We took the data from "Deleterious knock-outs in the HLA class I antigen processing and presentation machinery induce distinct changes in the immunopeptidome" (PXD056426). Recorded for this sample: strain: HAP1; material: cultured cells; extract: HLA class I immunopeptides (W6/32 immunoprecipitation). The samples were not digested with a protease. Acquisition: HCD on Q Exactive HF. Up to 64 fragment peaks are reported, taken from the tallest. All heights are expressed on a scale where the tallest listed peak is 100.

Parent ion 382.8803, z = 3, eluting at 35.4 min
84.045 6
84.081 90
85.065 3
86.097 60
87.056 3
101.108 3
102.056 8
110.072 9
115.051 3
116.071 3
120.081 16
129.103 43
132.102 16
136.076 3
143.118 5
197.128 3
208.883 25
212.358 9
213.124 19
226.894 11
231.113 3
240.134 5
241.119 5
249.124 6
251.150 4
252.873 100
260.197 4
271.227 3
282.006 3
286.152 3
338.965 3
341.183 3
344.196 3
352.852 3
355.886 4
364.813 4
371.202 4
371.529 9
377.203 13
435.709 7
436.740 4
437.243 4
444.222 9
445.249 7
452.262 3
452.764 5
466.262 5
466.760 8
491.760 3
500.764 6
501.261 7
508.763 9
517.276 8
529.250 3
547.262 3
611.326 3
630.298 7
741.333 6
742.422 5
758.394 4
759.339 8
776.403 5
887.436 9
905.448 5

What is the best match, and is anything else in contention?
KEFNRPDKL
Match probability: 0.99

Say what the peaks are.
84.045 (Imm-E-H2O); 84.081 (Imm-K-NH3); 86.097 (Imm-L/I); 87.056 (Imm-N); 101.108 (a1); 102.056 (Imm-E); 120.081 (Imm-F); 132.102 (y1); 240.134 (b2-H2O); 241.119 (b2-NH3); 260.197 (y2); 341.183 (internal PDK); 377.203 (prec-NH3^3); 435.709 (b7-NH3^2); 436.740 (y7-NH3^2); 437.243 (y7-NH3^2 13C); 444.222 (b7^2); 445.249 (y7^2); 500.764 (y8-H2O^2); 501.261 (y8-NH3^2); 547.262 (internal EFNR); 742.422 (y6); 887.436 (b7)

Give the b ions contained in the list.
b7.

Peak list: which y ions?
y1, y2, y6 and y7.

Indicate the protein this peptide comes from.
Zinc finger protein 341 (ZNF341, Q9BYN7), residues 662 to 670.